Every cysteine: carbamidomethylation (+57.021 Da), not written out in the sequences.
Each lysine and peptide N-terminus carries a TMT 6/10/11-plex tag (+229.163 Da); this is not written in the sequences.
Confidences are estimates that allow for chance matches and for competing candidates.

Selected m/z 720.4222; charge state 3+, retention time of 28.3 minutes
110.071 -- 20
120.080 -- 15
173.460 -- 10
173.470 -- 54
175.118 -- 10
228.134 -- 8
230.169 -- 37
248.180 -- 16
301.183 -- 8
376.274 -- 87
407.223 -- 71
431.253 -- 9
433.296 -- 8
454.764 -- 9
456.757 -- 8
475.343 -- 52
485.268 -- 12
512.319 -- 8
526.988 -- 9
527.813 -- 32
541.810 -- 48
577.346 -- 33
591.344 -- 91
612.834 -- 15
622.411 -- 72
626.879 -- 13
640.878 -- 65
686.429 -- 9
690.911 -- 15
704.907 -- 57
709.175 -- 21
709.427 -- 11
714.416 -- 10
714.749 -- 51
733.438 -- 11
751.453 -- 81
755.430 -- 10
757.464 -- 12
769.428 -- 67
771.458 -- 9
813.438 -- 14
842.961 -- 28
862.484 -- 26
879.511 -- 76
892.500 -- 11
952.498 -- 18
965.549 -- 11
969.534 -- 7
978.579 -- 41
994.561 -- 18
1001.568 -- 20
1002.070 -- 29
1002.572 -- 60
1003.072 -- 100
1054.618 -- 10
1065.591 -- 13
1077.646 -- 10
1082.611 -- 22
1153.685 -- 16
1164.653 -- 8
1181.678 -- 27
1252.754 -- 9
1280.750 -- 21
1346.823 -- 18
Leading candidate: SQRPDVGLVVQEFVK - 0.99
Molecular formula: C92[13C]8H165N23[15N]2O27
Calculated monoisotopic mass: 2158.2516 Da
Error: -3.2 ppm
Bonds covered: 11 of 14
Protein match: Putative FAD binding protein (CTHT_0003860, G0RZR1)
Residues: 574-588
Taxon: Chaetomium thermophilum
Residues the ladder does not order: S1-R3, P4-D5
Explained peaks: immonium F (120.08); internal-VQ (228.13); intact tag (230.17); b3++ (301.18); y1 (376.27); b5++ (407.22); y5-H2O++ (431.25); b6++ (456.76); y2 (475.34); b7++ (485.27); b8++ (541.81); b9++ (591.34); y3 (622.41); b10++ (640.88); b11++ (704.91); parent-H2O+++ (714.42); parent-NH3+++ (714.75); y4-H2O (733.44); y4 (751.45); b12++ (769.43); b5 (813.44); b13++ (842.96); y5-NH3 (862.48); y5 (879.51); b14++ (892.50); b7-NH3 (952.50); b7 (969.53); y6 (978.58); a8 (1054.62); b8-NH3 (1065.59); y7 (1077.65); b8 (1082.61); a9 (1153.69); b9-NH3 (1164.65); b9 (1181.68); a10 (1252.75); b10 (1280.75); y10 (1346.82)

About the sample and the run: The biological material was derived from Thermochaetoides thermophila. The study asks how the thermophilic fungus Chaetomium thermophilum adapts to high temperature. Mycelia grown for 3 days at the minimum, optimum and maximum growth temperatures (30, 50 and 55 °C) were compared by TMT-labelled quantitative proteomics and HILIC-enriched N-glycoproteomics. The sample: strain: CGMCC 3.17990; material: mycelium; medium: CCM medium; time: 3 days growth; temperature: 30, 50 and 55 °C mixed in one TMT set; fraction: 11. Protease: trypsin. Fragmentation: HCD; instrument: Q Exactive Plus.